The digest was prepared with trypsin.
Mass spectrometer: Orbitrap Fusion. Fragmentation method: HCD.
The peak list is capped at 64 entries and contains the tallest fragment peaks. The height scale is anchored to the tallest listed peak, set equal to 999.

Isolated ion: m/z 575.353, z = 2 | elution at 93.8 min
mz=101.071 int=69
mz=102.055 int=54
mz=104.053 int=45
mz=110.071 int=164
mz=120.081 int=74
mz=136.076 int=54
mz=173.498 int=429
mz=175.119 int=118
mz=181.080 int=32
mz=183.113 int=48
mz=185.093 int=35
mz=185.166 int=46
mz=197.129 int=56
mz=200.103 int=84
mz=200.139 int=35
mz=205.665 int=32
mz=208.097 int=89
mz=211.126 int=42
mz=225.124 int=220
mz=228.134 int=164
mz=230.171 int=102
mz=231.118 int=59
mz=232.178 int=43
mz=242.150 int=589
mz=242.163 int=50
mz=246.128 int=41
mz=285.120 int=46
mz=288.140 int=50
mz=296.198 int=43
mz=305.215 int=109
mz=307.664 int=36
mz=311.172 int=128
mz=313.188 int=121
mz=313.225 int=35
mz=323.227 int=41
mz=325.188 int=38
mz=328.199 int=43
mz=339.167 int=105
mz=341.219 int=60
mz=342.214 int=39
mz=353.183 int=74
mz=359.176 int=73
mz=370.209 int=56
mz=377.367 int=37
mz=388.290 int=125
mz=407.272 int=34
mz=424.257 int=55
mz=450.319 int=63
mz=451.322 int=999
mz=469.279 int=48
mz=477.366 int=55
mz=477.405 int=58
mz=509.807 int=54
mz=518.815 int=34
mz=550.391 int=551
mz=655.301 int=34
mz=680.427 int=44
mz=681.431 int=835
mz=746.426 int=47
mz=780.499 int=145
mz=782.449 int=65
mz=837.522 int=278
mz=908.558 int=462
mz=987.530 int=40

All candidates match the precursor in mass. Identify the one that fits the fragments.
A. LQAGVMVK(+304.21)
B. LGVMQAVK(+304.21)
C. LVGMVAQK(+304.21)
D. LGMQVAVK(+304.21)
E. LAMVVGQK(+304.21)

The answer is LQAGVMVK(+304.21), option A. The matched b and y ions number 11 for A, 3 for B, 3 for C, 3 for D and 2 for E.

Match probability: 99%
Peaks accounted for: 451.322: y1 | 550.391: y2 | 681.431: y3 | 780.499: y4 | 837.522: y5 | 908.558: y6 | 518.815: y7(2+) | 242.150: b2 | 313.188: b3 | 370.209: b4 | 469.279: b5 | 225.124: b2-NH3 | 353.183: b4-NH3 | 342.214: a4 | 200.103: int. QA | 228.134: int. AGV | 231.118: int. VM | 288.140: int. GVM | 359.176: int. AGVM | 101.071: immonium Q | 104.053: immonium M | 305.215: intact tag